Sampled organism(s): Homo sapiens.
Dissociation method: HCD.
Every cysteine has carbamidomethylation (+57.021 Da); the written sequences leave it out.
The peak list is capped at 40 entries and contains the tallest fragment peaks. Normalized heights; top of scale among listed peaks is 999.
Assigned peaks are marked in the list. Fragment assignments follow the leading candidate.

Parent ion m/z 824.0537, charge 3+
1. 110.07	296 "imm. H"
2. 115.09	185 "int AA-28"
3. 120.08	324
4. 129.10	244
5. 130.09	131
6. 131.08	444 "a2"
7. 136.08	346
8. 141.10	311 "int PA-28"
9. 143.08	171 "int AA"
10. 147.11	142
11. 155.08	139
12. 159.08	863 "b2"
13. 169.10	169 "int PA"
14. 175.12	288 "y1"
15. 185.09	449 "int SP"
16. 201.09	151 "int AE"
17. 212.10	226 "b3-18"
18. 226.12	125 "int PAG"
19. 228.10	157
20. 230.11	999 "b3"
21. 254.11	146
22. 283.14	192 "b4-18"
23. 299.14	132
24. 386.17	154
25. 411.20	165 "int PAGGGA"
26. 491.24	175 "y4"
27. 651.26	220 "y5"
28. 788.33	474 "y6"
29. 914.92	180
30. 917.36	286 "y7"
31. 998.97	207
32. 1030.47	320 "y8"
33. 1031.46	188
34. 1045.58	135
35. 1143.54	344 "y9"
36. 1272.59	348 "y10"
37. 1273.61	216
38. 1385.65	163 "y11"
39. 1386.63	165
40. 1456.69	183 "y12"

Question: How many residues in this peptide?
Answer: Residue count: 25.

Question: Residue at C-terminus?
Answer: Residue: arginine (R).

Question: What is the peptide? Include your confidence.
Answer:
  SAAASSPAGGGAEALELLEHCGVCR [secure, 99%]